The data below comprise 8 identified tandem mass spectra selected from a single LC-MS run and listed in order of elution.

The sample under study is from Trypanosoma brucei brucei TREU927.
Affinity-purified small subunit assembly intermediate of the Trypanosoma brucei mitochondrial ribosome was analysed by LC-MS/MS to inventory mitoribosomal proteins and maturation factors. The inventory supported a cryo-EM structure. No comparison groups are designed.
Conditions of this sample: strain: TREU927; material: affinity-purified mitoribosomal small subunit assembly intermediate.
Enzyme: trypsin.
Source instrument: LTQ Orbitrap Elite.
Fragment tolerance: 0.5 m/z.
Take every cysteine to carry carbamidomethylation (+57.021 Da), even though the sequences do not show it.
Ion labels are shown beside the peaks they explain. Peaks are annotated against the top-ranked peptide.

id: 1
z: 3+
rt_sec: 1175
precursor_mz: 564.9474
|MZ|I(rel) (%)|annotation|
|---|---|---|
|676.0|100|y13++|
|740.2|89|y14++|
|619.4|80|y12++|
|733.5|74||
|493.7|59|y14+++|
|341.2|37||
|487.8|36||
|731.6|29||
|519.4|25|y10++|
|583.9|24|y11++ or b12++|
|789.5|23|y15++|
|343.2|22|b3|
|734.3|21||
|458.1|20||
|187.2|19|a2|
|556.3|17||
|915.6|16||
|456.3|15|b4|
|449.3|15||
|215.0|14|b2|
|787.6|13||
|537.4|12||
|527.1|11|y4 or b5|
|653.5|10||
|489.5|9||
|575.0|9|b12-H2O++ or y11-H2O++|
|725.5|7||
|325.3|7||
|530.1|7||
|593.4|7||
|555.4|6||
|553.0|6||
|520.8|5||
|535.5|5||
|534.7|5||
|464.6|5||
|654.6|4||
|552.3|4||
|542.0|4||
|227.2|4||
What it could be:
- DVQLAEPAVGDASHQR	strong, 90%
Calculated mass: 1691.8227 Da | Organism: Trypanosoma brucei | Measured neutral mass: 1691.820 Da

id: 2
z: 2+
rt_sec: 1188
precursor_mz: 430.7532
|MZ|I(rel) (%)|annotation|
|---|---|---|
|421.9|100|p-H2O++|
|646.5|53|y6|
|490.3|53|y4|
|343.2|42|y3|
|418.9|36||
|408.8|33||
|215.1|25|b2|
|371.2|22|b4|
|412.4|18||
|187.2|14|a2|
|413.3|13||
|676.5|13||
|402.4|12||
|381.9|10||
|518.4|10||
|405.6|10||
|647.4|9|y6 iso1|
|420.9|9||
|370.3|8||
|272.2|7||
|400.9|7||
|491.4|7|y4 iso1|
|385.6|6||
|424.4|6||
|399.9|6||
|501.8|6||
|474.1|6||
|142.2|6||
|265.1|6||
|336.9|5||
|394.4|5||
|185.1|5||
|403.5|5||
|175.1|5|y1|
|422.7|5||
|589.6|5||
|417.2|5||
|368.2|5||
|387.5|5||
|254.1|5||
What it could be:
- LTGVFAPR	strong, 85%
- something unlisted	very weak, 15%
Calculated mass: 859.4916 Da | Measured neutral mass: 859.492 Da

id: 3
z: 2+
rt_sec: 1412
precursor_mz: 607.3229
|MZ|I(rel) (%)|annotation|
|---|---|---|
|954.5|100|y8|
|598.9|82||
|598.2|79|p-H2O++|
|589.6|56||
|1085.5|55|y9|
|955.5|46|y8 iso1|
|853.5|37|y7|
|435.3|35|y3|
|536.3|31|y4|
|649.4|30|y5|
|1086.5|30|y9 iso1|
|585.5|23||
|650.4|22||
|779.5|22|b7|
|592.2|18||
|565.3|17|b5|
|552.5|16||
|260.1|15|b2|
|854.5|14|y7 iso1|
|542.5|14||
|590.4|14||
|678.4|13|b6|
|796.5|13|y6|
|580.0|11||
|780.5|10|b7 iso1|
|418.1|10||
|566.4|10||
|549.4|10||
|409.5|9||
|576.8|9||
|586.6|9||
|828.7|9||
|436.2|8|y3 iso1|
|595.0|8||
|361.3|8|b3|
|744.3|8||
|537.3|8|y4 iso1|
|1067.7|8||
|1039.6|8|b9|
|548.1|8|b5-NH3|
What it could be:
- KMTGFLTPYR	very strong, 99%
Calculated mass: 1212.6325 Da | Organism: Trypanosoma brucei | Measured neutral mass: 1212.631 Da

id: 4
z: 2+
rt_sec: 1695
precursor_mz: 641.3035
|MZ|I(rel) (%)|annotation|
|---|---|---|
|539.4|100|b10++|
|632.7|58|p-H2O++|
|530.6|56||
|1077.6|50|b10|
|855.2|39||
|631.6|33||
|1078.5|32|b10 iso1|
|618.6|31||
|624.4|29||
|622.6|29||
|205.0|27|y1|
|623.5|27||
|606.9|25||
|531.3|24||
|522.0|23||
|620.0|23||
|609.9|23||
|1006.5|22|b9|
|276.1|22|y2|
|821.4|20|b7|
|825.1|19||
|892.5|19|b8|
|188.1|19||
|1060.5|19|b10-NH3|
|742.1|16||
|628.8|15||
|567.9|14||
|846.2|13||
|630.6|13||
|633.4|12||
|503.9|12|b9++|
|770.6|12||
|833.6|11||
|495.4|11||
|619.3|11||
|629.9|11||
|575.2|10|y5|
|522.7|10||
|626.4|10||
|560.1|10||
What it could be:
- NENVHLNANAW	very strong, 99%
Calculated mass: 1280.5898 Da | Organism: Trypanosoma brucei | Measured neutral mass: 1280.592 Da

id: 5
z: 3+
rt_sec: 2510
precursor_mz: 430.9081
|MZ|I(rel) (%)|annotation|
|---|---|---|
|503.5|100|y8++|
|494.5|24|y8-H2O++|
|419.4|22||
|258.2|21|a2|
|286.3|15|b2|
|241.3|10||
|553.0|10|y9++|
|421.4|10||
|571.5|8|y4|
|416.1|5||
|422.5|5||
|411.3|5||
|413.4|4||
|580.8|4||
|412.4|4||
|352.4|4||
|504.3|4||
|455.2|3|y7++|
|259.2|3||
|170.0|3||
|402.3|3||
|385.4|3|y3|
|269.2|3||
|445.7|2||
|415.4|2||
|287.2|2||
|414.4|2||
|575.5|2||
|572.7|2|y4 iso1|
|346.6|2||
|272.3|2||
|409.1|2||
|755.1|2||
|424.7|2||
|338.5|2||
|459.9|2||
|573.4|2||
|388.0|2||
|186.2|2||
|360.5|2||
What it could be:
- WVPHSLWLPR	very strong, 99%
Calculated mass: 1289.7033 Da | Organism: Trypanosoma brucei | Measured neutral mass: 1289.702 Da

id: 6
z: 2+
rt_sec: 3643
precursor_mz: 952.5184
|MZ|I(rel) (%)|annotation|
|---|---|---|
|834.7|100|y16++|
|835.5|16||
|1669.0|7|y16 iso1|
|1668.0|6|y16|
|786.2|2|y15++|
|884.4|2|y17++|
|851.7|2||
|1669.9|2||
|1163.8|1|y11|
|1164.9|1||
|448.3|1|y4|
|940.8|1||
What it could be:
- HVPPNPVTATTILDMLGK	strong, 90%
Calculated mass: 1903.0237 Da | Organism: Trypanosoma brucei | Measured neutral mass: 1903.022 Da

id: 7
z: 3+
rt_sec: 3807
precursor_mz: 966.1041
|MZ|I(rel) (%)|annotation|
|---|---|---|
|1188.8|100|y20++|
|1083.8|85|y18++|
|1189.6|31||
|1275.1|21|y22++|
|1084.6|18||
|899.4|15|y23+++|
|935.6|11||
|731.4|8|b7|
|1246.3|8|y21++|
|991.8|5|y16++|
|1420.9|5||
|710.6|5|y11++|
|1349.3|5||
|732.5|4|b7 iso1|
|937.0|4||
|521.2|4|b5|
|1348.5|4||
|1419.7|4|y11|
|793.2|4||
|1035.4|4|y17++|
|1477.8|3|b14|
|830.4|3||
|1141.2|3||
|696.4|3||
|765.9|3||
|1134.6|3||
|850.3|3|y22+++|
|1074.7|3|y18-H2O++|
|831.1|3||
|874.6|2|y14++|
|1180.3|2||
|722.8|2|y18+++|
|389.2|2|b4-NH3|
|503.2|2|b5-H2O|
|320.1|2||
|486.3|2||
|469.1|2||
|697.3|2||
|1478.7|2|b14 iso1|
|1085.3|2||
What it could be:
- SNFGDPLPSSFAQEPYFEEEIEAHR	strong, 90%
Calculated mass: 2895.2988 Da | Organism: Trypanosoma brucei | Measured neutral mass: 2895.290 Da

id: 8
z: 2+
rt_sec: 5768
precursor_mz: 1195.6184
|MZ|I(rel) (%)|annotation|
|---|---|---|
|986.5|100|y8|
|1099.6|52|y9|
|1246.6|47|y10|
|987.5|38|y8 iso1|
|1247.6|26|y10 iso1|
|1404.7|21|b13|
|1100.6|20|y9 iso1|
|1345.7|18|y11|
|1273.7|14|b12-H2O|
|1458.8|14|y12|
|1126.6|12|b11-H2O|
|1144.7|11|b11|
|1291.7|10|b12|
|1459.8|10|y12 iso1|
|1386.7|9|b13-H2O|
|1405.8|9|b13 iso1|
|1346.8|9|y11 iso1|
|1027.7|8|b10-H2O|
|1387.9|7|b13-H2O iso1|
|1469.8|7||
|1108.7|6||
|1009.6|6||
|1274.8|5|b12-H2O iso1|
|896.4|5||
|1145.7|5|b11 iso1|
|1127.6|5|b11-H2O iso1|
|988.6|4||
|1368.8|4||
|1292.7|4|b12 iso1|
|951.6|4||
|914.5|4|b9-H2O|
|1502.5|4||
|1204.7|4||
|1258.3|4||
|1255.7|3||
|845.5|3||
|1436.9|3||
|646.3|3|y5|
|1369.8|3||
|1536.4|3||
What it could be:
- SLDLTDSSILVFLPGWDEINR	strong, 90%
Calculated mass: 2389.2165 Da | Organism: Trypanosoma brucei | Measured neutral mass: 2389.222 Da